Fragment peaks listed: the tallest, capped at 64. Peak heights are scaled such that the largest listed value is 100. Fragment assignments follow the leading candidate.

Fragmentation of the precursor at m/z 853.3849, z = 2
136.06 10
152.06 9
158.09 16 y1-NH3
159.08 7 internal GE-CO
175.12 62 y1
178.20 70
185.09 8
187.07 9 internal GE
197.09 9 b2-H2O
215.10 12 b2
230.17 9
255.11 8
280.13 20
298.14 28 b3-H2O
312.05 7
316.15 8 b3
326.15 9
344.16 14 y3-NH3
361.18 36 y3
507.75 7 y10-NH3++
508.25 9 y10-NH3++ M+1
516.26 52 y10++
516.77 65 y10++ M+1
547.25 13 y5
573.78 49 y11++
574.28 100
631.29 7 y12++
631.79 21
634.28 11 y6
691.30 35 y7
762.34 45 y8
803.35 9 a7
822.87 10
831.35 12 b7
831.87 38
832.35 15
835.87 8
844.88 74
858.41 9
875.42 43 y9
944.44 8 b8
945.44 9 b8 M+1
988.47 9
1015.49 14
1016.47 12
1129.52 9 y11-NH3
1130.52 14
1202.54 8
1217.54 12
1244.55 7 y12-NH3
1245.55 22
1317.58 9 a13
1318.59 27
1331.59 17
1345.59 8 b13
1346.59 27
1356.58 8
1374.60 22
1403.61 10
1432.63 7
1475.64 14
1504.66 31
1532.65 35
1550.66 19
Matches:
- (ac)-ATTEDDRLAGSGEGER - 0.99
Modified residues: acetylation on the N-terminus
Formula: C66H108N22O31
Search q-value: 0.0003
From protein: Geranylgeranyl transferase type-1 subunit beta (Pggt1b, Q8BUY9)
Location: 2-17
Order taken from the database: A1-T2, G12-E13, G14-E15

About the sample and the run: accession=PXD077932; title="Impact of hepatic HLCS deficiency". Organism: Mus musculus. Sample details: run type: fraction series; material: liver; genotype: Hlcs floxed; time: 24 h fasted; tmt mix: eGFP-injected control and iCre-injected Hlcs liver knockout; fraction: 18. The protein sample was treated with trypsin for digestion. Recorded with HCD fragmentation (instrument: Orbitrap Fusion Lumos).